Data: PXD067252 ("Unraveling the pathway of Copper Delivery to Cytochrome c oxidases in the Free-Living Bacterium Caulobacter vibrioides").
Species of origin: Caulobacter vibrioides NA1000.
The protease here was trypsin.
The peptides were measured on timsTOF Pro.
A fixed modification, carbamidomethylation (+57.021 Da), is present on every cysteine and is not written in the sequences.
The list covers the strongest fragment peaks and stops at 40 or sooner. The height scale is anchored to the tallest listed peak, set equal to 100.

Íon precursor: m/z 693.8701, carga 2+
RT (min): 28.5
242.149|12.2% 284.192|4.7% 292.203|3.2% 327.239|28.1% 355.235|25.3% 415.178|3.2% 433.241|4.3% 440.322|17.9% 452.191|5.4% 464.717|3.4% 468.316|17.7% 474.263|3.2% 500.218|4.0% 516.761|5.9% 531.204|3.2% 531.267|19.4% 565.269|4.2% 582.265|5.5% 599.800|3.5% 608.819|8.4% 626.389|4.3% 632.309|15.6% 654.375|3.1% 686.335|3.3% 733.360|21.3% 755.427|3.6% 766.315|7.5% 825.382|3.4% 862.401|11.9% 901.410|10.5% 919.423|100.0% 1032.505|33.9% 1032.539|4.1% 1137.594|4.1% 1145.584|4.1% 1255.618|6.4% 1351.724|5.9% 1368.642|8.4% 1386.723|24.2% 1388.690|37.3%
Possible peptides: {"LGALIGETTGGNQR": 0.99}
Formula: C57H99N19O21
Calculated mass: 1385.7263 Da
Matched intensity: 76%
Bond coverage: 8 of 13
Species: Caulobacter vibrioides
Measured neutral mass: 1385.726 Da
Order not shown by the fragments: L1-G2, G10-R14
Fragment ions: b(3) = 242.15; a(4) = 327.24; b(4) = 355.24; a(5) = 440.32; b(5) = 468.32; y(10)^2+ = 516.76; y(5) = 531.27; y(12)-H2O^2+ = 599.80; y(12)^2+ = 608.82; a(7) = 626.39; y(6) = 632.31; b(7) = 654.38; y(7) = 733.36; b(8) = 755.43; y(8) = 862.40; y(9)-H2O = 901.41; y(9) = 919.42; y(10) = 1032.51; y(11) = 1145.58; y(13)-H2O = 1255.62; precursor = 1386.72